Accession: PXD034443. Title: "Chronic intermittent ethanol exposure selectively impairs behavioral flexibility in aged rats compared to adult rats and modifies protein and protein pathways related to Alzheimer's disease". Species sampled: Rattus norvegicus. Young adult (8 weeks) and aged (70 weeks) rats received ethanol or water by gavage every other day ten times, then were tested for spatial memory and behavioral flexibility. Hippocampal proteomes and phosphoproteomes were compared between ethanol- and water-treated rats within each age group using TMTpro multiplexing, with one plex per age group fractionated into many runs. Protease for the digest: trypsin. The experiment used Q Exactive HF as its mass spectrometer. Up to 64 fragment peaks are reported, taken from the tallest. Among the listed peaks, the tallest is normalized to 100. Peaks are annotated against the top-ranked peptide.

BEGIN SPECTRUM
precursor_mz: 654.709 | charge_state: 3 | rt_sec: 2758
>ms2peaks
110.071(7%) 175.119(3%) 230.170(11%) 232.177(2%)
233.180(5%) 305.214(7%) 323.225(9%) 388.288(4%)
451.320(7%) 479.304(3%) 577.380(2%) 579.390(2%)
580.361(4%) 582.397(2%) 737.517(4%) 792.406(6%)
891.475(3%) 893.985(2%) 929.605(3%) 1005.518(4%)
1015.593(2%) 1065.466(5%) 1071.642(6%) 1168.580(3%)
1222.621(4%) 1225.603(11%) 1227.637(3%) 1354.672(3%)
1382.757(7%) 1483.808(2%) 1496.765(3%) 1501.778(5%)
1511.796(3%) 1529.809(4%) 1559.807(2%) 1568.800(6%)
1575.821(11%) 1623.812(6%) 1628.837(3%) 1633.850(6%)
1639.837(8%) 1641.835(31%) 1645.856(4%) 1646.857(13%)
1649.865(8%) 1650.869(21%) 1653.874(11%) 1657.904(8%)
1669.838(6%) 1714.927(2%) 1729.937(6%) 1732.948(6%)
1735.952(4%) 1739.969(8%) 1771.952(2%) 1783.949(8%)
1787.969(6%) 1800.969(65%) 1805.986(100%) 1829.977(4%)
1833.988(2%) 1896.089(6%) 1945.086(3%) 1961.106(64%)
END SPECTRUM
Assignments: [(451.320, "y1 +K[+304.2071]"), (580.361, "y2 +E"), (792.406, "y4 +N[-17.0265]D"), (891.475, "y5 +V"), (1005.518, "y6 +N"), (1168.580, "y7 +Y"), (1225.603, "y8 +G"), (737.517, "b1 +[+304.2071]-K[+304.2071]"), (479.304, "b3++ +GY"), (1071.642, "b4 +N"), (1382.757, "b7 +VN[-17.0265]D"), (1511.796, "b8 +E"), (929.605, "a3"), (1483.808, "a8"), (305.214, "tag ion")]
Proposed peptides:
* [+304.2071]-K[+304.2071]GYNVN[-17.0265]DEK[+304.2071]	tentative, 40%
Precursor neutral mass: 1961.105 Da